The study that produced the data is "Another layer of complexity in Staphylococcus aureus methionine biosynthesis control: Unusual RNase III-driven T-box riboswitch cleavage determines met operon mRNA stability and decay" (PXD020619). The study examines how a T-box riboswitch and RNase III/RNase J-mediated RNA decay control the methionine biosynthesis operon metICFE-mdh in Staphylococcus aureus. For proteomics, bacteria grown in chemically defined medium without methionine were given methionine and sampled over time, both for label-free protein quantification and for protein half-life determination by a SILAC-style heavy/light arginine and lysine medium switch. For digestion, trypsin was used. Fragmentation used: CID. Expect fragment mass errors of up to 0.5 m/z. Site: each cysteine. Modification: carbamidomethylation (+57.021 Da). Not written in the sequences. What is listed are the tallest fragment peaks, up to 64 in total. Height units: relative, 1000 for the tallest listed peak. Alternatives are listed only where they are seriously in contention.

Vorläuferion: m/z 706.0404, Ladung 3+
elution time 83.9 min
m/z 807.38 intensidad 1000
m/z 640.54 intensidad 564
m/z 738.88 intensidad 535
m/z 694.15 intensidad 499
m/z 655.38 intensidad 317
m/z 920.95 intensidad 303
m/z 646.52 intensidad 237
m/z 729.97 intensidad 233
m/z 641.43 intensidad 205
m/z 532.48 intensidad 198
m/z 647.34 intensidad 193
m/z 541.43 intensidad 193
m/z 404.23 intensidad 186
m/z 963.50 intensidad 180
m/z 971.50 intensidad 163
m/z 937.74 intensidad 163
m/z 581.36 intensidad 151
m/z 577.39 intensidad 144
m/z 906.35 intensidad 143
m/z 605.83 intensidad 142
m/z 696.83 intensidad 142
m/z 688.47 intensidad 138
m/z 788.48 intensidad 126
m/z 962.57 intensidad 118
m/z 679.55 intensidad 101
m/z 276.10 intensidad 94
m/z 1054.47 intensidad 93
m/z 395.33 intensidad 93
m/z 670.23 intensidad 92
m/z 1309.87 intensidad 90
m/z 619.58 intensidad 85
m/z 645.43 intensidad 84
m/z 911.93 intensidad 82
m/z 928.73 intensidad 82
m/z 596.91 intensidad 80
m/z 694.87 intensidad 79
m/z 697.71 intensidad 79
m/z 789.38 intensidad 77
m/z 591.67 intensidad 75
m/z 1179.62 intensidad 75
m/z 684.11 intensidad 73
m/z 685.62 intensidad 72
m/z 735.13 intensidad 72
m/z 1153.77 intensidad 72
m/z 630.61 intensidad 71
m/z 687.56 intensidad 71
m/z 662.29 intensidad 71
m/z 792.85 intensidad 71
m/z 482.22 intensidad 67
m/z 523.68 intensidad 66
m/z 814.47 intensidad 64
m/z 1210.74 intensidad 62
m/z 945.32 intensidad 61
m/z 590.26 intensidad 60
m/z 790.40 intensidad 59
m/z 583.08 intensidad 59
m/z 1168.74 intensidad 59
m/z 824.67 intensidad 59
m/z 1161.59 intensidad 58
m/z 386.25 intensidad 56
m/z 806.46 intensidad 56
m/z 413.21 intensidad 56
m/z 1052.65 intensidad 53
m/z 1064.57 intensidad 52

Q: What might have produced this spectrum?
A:
  KLISVVPSIDTGVCDQQTR (confident)

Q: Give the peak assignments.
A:
  276.10 y2
  404.23 y3
  532.48 y4
  807.38 y6
  906.35 y7
  963.50 y8
  482.22 y8^2
  1064.57 y9
  1179.62 y10
  590.26 y10^2
  738.88 y13^2
  788.48 y14^2
  541.43 b5
  640.54 b6
  824.67 b8
  937.74 b9
  1052.65 b10
  1153.77 b11
  577.39 b11^2
  1210.74 b12
  605.83 b12^2
  1309.87 b13
  655.38 b13^2
  920.95 b17^2
  971.50 b18^2
  386.25 y3-H2O
  1161.59 y10-H2O
  581.36 y10-H2O^2
  729.97 y13-H2O^2
  596.91 b12-H2O^2
  911.93 b17-H2O^2
  962.57 b18-H2O^2
  641.43 b6 isotope

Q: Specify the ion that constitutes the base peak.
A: The ion y6 accounts for m/z 807.38: the last 6 residues (CDQQTR), charge 1+.